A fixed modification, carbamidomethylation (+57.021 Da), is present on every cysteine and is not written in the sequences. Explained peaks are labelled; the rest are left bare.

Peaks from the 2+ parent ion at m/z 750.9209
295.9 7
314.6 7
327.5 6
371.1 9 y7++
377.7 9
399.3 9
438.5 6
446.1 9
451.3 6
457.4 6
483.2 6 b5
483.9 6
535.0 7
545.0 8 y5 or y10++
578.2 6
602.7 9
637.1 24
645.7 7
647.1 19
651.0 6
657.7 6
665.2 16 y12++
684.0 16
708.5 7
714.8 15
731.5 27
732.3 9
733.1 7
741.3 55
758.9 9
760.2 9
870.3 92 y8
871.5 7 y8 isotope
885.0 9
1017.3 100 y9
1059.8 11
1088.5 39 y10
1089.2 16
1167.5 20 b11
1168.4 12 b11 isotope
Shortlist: {"LGIQAFEPVLVEGK as its M+1 isotope": 0.55, "LGIQ(deam)AFEPVLVEGK": 0.15}

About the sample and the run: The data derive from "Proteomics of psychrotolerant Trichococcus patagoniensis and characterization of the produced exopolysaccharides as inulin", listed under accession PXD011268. The analysed material came from Trichococcus patagoniensis. Sample details: strain: DSM 18806T; material: cells; treatment: growth at 30 °C; extract: French press lysate, in-gel tryptic digest; fraction: gel slice d. Enzymatic digestion was performed using trypsin. Fragmentation was carried out by CID, with LTQ Orbitrap as the instrument. Low-resolution MS/MS; allow 0.5 m/z on fragment masses.